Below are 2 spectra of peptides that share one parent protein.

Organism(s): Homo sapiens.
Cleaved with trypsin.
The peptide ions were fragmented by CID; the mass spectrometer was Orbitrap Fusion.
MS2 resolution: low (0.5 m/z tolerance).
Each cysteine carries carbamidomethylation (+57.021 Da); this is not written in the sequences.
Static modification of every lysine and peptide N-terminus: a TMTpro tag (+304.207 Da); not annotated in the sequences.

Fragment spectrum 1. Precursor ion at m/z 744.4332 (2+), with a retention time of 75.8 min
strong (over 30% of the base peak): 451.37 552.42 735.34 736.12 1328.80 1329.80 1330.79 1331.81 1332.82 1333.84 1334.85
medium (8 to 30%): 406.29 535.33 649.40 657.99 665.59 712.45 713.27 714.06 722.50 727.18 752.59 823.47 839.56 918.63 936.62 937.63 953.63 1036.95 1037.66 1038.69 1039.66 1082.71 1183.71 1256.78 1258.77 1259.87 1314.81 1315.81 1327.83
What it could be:
- TENSSLTK | 0.99
Explained peaks: 406.29 [b1], 451.37 [y1], 535.33 [b2], 552.42 [y2], 649.40 [b3], 665.59 [y3], 735.34 [precursor-H2O++], 752.59 [y4], 823.47 [b5], 839.56 [y5], 918.63 [b6-H2O], 936.62 [b6 or y6-NH3], 953.63 [y6], 1037.66 [b7], 1082.71 [y7]

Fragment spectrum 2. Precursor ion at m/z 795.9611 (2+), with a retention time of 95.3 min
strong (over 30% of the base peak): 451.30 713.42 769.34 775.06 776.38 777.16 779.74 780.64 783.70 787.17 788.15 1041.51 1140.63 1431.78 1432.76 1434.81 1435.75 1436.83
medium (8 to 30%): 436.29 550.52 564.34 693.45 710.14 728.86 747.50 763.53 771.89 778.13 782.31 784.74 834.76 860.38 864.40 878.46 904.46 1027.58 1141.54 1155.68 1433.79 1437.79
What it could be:
- MQQSVYVK | 0.99
Explained peaks: 436.29 [b1], 451.30 [y1], 550.52 [y2], 564.34 [b2], 713.42 [y3], 787.17 [precursor-H2O++], 860.38 [b5-H2O], 878.46 [b5], 1027.58 [y6], 1041.51 [b6], 1140.63 [b7], 1141.54 [b7 isotope], 1155.68 [y7]

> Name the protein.
Kinectin (KTN1, Q86UP2).

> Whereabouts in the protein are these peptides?
MQQSVYVK (671-678), TENSSLTK (770-777).

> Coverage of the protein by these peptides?
Sequence coverage is 1% (16 of 1357 residues).